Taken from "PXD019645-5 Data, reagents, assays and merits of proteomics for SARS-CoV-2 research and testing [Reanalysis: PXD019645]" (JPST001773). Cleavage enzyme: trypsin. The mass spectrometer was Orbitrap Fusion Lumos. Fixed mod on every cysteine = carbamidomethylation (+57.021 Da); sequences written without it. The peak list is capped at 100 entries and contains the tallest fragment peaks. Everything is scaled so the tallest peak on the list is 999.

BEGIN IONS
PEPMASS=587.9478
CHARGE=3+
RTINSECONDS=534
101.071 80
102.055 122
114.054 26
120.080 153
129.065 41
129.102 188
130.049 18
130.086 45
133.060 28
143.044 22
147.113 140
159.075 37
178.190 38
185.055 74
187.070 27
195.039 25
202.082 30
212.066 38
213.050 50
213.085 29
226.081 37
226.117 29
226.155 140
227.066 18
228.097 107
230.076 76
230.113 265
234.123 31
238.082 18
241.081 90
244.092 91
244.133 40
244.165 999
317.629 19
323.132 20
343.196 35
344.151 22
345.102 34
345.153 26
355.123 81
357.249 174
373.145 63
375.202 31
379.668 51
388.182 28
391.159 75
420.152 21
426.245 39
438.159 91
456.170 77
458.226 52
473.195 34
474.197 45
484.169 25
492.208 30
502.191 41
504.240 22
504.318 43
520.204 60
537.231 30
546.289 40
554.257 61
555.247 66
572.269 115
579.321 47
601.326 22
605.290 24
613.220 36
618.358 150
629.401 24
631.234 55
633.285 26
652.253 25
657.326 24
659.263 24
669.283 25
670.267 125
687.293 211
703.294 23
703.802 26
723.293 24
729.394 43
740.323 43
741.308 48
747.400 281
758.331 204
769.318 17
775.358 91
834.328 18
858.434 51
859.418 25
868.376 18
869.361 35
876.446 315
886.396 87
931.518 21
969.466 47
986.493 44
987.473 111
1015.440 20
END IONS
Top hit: DNDKVDAQEENFLPK [99%]
Elemental formula: C75H116N20O29 | Error: -0.1 ppm | Bond coverage: 13 of 14 | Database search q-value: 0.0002 | Observed mass: 1760.822 Da | Residues the ladder does not order: D1-N2
Marked peaks: Q immonium = 101.071, E immonium = 102.055, F immonium = 120.080, y1-18 = 129.102, y1-17 = 130.086, y1 = 147.113, int. DA-28 = 159.075, int. DA = 187.070, a2 = 202.082, b2-18 = 212.066, b2-17 = 213.050, int. EN-18 = 226.081, y2-18 = 226.155, b4-18^2+ = 228.097, b2 = 230.076, int. EN = 244.092, y2 = 244.165, int. DKV = 343.196, b6^2+ = 344.151, b3 = 345.102, y3 = 357.249, int. NFL = 375.202, b7^2+ = 379.668, int. ENF = 391.159, b4-17 = 456.170, int. DKVD = 458.226, b4 = 473.195, y4 = 504.318, int. EENF = 520.204, b5-18 = 554.257, b5-17 = 555.247, b5 = 572.269, y5-17 = 601.326, y5 = 618.358, b6-18 = 669.283, b6-17 = 670.267, b6 = 687.293, b12^2+ = 703.294, b12^2+ isotope = 703.802, y6-18 = 729.394, b7-18 = 740.323, b7-17 = 741.308, y6 = 747.400, b7 = 758.331, y7-18 = 858.434, y7-17 = 859.418, b8-18 = 868.376, b8-17 = 869.361, y7 = 876.446, b8 = 886.396, y8-18 = 986.493, y8-17 = 987.473, b9 = 1015.440